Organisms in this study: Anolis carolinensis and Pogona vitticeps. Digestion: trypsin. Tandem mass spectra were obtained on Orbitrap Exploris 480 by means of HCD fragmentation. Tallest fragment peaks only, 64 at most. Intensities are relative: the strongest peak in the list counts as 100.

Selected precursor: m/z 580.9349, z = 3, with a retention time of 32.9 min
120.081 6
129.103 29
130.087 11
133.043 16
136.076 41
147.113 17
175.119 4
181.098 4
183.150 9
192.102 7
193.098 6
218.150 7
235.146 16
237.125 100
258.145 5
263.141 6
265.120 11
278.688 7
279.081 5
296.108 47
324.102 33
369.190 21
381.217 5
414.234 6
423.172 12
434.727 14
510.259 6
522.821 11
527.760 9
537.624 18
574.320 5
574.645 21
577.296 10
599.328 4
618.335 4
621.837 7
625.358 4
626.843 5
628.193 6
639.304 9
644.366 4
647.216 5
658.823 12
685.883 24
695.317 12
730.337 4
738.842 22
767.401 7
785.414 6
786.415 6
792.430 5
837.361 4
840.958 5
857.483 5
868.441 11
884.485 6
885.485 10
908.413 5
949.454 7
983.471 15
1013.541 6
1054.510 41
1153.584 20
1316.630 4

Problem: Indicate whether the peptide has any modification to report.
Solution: Modified: yes (carbamidomethylation on C3).

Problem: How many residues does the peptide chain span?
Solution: Its length is 14 residues.

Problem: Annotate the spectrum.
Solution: {"y1": 147.113, "y2": 218.150, "y3": 381.217, "y4": 510.259, "y5": 639.304, "y6": 767.401, "y7": 868.441, "y7 2+": 434.727, "y8": 983.471, "y9": 1054.510, "y9 2+": 527.760, "y10": 1153.584, "y10 2+": 577.296, "y11": 1316.630, "y11 2+": 658.823, "y12 2+": 738.842, "b2": 265.120, "y1-H2O": 129.103, "y1-NH3": 130.087, "y12-NH3 2+": 730.337, "a2": 237.125, "int. YV-CO": 235.146, "int. KE": 258.145, "int. YV": 263.141, "int. YC(+57.02)-CO": 296.108, "int. YC(+57.02)": 324.102, "int. C(+57.02)YV": 423.172, "Imm-C(cam)": 133.043, "Imm-Y": 136.076}

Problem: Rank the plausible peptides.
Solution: TYC(+57.02)YVADTKEEYAK (almost certain)

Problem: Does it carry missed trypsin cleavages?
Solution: 1, on the C-terminal side of K9.